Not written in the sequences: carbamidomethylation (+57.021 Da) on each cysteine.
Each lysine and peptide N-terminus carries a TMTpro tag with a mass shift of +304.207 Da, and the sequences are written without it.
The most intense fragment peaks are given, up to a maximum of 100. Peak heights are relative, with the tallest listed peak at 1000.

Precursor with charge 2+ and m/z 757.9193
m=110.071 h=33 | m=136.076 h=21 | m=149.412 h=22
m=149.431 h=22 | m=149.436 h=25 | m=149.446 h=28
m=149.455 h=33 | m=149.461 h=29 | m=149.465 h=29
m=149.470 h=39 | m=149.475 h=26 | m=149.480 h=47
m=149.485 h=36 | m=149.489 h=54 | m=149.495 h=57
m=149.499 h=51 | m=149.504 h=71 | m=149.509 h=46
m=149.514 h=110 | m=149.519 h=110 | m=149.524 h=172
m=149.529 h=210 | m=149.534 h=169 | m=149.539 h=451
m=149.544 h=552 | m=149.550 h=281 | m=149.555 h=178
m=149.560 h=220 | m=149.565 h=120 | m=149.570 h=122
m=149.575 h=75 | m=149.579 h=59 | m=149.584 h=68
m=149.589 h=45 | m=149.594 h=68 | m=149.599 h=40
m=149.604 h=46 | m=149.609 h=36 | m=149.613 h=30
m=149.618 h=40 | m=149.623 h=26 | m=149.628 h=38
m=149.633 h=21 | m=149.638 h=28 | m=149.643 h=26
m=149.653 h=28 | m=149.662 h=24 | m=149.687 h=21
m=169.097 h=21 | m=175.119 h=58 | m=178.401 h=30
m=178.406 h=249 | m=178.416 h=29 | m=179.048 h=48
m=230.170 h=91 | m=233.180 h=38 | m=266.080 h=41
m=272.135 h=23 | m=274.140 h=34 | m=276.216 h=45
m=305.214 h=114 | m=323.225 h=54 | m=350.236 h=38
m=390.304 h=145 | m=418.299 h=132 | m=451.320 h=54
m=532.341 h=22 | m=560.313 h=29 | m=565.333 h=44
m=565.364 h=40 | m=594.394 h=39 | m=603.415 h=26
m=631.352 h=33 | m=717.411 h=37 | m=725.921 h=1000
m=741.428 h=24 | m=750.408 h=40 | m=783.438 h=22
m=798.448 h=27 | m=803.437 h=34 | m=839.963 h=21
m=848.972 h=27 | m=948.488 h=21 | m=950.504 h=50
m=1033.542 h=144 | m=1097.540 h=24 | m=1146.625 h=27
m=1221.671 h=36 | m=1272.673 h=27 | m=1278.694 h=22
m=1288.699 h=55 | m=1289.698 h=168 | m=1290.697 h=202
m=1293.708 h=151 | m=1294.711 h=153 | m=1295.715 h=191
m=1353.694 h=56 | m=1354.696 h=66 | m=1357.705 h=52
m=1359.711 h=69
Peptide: IM[Oxidation]FATAGTLNR, fairly high, 85%
Chemical formula: C60[13C]7H112N16[15N]2O19S | Precursor error: -0.5 ppm | Matched intensity: 22% | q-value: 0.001 | Organism: Homo sapiens
Peaks accounted for: y_1 at 175.119; y_2-NH3 at 272.135; tag ion at 305.214; a_1 at 390.304; b_1 at 418.299; y_5 at 560.313; b_2 at 565.333; y_6 at 631.352; p-CH4SO²⁺ at 725.921; b_4 at 783.438; y_8 at 803.437; y_9 at 950.504; y_10-CH4SO at 1033.542; y_10 at 1097.540

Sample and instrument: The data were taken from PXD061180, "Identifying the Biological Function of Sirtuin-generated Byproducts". organism=Homo sapiens. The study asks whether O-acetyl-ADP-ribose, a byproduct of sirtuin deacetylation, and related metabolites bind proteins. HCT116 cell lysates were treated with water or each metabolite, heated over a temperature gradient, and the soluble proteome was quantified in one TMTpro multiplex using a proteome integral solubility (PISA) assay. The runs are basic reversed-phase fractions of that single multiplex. Sample details: strain: HCT116; material: cell lysate; extract: soluble fraction after 48-58 °C heat gradient; multiplexed treatments: water control, O-acetyl-ADP-ribose, ADP-ribose, nicotinamide, NAD, AMP (1 mM each). Proteins were proteolysed with trypsin. The fragmentation method was HCD, and the measurements were made on Orbitrap Fusion Lumos.